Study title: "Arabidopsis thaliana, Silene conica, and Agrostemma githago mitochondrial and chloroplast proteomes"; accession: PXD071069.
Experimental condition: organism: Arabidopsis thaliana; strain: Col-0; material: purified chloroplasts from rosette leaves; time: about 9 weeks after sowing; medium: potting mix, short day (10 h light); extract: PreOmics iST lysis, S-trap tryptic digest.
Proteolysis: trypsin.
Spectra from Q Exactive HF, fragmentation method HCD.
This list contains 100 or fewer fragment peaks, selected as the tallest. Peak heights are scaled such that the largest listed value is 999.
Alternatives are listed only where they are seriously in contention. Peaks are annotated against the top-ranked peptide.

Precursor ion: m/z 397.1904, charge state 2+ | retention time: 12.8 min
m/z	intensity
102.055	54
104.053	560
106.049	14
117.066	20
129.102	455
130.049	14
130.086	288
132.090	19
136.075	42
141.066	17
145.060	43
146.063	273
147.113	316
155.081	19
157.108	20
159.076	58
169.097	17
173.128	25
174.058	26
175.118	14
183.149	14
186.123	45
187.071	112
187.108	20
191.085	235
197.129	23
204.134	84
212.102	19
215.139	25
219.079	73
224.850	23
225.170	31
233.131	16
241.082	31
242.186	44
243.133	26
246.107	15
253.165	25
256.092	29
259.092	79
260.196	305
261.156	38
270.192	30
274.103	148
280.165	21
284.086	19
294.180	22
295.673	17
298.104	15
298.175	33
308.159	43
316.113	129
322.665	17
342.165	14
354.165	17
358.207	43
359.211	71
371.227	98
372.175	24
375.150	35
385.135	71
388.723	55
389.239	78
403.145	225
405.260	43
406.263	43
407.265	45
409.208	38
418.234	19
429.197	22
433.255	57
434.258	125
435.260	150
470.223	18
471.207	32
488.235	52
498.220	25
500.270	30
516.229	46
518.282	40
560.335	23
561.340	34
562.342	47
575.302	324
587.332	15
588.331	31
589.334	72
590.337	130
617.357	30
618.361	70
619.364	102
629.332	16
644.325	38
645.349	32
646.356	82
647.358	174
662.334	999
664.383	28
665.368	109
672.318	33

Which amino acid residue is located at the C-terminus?
K, that is, lysine.

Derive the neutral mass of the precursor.
792.366 Da = 2 × (m/z − 1.00728).

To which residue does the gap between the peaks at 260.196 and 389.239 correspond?
Taking the difference yields 129.043, in agreement with glutamate (E), residue mass 129.043.

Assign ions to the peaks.
  147.113 y1+
  260.196 y2+
  389.239 y3+
  518.282 y4+
  575.302 y5+
  662.334 y6+
  219.079 b2+
  129.102 y1-H2O+
  130.086 y1-NH3+
  242.186 y2-H2O+
  371.227 y3-H2O+
  500.270 y4-H2O+
  644.325 y6-H2O+
  322.665 y6-H2O++
  191.085 a2+
  117.066 internal SG-CO
  145.060 internal SG
  159.076 internal GE-CO
  187.071 internal GE
  215.139 internal EL-CO
  241.082 internal EE-H2O
  243.133 internal EL
  256.092 internal SGE-H2O
  259.092 internal EE
  274.103 internal SGE
  298.104 internal GEE-H2O
  316.113 internal GEE
  354.165 internal EEL-H2O
  372.175 internal EEL
  403.145 internal SGEE
  429.197 internal GEEL
  102.055 immonium E
  104.053 immonium M

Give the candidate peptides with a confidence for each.
MSGEELK
Match confidence: 99%
Probably co-isolated: RLYPGGK, 2+, precursor 395.73. Ions: y2+ 204.134, y3+ 261.156, b2+ 270.192, y4+ 358.207, b3+ 433.255, b5+ 587.332